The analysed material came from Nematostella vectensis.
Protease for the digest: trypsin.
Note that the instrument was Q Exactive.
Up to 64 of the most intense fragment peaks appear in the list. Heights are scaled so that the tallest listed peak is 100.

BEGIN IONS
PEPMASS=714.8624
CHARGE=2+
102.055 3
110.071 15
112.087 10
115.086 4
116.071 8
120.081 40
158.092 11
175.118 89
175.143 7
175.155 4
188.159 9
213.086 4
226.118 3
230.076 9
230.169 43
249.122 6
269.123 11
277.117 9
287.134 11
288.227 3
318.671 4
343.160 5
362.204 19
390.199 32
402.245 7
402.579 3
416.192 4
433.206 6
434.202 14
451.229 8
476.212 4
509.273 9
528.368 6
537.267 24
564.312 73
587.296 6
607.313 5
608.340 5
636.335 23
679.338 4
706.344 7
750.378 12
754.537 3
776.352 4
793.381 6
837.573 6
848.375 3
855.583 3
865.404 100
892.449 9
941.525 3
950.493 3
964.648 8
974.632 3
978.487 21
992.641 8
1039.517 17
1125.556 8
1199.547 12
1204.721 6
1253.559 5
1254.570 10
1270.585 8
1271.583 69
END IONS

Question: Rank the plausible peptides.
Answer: [+229.1629]-C[+57.0215]FVNDIFER (confidence 0.99)

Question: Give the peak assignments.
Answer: 102.055 is imm. E, 112.087 is imm. R-NH3, 120.081 is imm. F, 158.092 is y1-NH3, 175.118 is y1, 230.076 is int(ND), 230.169 is whole tag, 249.122 is int(FE-CO), 277.117 is int(FE), 287.134 is y2-NH3, 343.160 is int(NDI), 362.204 is a1, 390.199 is b1, 434.202 is y3-NH3, 451.229 is y3, 476.212 is int(FVND), 509.273 is a2, 537.267 is b2, 564.312 is y4, 608.340 is a3, 636.335 is b3, 679.338 is y5, 706.344 is precursor-NH3^2, 750.378 is b4, 776.352 is y6-NH3, 793.381 is y6, 848.375 is b5-NH3, 865.404 is b5, 892.449 is y7, 950.493 is a6, 978.487 is b6, 1039.517 is y8, 1125.556 is b7

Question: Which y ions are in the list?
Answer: y1, y3, y4, y5, y6, y7 and y8.

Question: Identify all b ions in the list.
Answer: b1, b2, b3, b4, b5, b6 and b7.

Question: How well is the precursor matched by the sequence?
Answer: The mass error is +2.3 ppm, as the calculated m/z is 714.8608.

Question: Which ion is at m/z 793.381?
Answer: The annotation at m/z 793.381 is y6, which stands for the last 6 residues (NDIFER), charge 1+.